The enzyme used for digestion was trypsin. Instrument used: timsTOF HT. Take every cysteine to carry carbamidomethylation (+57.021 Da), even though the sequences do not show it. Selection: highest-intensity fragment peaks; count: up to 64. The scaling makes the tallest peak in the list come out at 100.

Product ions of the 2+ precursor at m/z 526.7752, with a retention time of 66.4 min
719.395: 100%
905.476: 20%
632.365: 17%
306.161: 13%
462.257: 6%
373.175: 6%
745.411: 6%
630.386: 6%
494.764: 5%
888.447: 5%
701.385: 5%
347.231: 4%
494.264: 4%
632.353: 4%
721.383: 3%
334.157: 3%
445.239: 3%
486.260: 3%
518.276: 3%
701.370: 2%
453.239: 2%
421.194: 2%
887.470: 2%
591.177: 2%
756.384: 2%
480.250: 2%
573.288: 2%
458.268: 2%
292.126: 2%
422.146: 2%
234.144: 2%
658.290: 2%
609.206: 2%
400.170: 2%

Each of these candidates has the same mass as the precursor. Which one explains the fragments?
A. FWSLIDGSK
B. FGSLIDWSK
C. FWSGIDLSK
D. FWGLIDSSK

C (FWSGIDLSK).

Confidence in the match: 0.99
Annotation: 234.144 y2 | 306.161 a2 | 334.157 b2 | 347.231 y3 | 373.175 internal-SGID | 421.194 b3 | 453.239 y8^2 | 462.257 y4 | 573.288 b5-18 | 632.365 y6 | 701.385 y7-18 | 719.395 y7 | 887.470 y8-18 | 888.447 y8-17 | 905.476 y8